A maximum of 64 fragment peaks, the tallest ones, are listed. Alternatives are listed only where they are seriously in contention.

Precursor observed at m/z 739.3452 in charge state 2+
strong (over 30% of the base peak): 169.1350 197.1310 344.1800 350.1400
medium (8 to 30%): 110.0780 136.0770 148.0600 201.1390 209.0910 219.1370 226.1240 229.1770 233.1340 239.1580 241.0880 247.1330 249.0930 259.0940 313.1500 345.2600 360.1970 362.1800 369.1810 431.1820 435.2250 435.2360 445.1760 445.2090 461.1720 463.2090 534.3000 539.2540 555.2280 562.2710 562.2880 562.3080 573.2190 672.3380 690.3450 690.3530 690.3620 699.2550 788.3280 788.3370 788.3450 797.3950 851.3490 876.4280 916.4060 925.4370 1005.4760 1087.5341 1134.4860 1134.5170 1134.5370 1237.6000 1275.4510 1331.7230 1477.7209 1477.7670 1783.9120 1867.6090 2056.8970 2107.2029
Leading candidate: TTM(+15.99)IVQWEEPVE, probability 0.99
Elemental formula: C65H100N14O23S
Calculated monoisotopic mass: 1476.6806 Da
Precursor error: -3.2 ppm
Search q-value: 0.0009
Protein: Receptor-type tyrosine-protein phosphatase S (PTPRS, Q13332)
Location: 441-452
Peak labels: 148.06 y_1 +E, 247.13 y_2 +V, 344.18 y_3 +P, 788.35 y_6 +WEE, 916.41 y_7 +Q, 350.14 b_3 +TTM(+15.99), 562.29 b_5 +IV, 690.35 b_6 +Q, 876.43 b_7 +W, 1005.48 b_8 +E, 1134.52 b_9 +E, 445.21 b_4-H2O, 672.34 b_6-H2O, 534.30 a_5, 360.20 int M(+15.99)IV, 445.18 int WEE

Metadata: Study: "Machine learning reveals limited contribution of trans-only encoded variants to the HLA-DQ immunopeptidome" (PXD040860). Sample from Homo sapiens. Recorded for this sample: run type: fraction series; strain: IHW09084; material: HLA-homozygous B lymphoblastoid cells; medium: RPMI with 15% fetal bovine serum and sodium pyruvate; extract: HLA-DQ-bound peptides (SPVL3 antibody affinity eluate); fraction: RP-HPLC fraction 23. Digestion protocol: none (no protease). Instrument | TripleTOF 5600.